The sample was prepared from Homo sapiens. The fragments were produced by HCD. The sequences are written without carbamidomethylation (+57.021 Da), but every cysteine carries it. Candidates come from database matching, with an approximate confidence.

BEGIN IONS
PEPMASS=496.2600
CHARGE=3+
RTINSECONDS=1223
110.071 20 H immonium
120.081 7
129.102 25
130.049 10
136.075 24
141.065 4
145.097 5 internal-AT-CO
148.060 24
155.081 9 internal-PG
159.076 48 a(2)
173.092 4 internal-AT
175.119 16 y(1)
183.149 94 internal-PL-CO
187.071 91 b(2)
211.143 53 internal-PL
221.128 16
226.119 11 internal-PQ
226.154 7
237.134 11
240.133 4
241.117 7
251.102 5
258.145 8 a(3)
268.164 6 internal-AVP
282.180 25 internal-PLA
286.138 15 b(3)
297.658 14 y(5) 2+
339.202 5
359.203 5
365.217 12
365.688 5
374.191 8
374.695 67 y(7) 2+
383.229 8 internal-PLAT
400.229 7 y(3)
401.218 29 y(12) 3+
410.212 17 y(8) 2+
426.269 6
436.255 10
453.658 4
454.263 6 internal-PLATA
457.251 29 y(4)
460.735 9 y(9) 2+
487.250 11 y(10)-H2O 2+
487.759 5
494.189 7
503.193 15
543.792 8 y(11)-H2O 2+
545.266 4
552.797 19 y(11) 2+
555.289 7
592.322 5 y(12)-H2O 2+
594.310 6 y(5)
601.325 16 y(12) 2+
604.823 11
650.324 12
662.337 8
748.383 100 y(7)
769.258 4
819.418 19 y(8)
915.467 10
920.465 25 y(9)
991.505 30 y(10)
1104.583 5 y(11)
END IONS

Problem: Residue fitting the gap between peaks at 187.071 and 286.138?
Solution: The residue matching the gap of 99.067 is valine (V), residue mass 99.068.

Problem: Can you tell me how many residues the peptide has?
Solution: The peptide has 15 residues.

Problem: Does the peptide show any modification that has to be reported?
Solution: Negative.

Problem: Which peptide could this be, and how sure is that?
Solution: DAVPLATAPGHGPQR - 90%